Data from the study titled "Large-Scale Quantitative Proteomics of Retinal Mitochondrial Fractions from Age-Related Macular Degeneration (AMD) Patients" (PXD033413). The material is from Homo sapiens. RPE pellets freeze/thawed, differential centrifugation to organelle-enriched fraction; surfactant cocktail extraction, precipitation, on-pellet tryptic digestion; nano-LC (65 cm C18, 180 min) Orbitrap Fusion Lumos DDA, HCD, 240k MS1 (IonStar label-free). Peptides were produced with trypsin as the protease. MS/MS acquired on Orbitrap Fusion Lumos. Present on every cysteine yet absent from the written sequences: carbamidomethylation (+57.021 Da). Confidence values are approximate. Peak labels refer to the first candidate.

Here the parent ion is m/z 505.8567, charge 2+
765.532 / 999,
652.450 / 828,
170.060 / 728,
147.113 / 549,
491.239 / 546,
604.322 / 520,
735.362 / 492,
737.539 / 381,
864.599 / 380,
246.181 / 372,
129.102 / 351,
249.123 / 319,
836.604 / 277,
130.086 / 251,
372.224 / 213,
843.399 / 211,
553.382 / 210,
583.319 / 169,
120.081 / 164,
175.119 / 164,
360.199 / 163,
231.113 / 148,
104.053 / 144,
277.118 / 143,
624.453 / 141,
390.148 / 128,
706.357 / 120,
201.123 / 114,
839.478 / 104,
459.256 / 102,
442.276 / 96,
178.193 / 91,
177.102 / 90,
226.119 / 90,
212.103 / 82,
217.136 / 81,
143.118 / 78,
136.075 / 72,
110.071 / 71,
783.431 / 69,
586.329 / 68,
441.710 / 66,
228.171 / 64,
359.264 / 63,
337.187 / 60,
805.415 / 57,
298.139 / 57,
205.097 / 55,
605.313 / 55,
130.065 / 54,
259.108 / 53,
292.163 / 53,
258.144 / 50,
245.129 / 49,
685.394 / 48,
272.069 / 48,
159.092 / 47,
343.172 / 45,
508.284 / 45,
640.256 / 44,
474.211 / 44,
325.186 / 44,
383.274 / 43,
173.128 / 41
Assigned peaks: 147.113 is y1, 246.181 is y2, 359.264 is y3, 383.274 is b3, 553.382 is b5, 652.450 is b6, 765.532 is b7, 864.599 is b8, 129.102 is y1-18, 130.086 is y1-17, 228.171 is y2-18, 624.453 is a6, 737.539 is a7, 836.604 is a8
Interpretation: RLILGVIVK
Estimated probability: 99%
Lower-ranked matches: -
Molecular formula: C48H91N13O10; Explained intensity: 43%; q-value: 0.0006; Source protein: Lecithin retinol acyltransferase (LRAT, O95237); Organism: Homo sapiens; Measured neutral mass: 1009.699 Da
Further peaks fit a co-eluting peptide: EFMLMNAR, 2+, precursor 506.24. Ions: 175.119 is y1, 277.118 is b2, 360.199 is y3, 491.239 is y4, 604.322 is y5, 735.362 is y6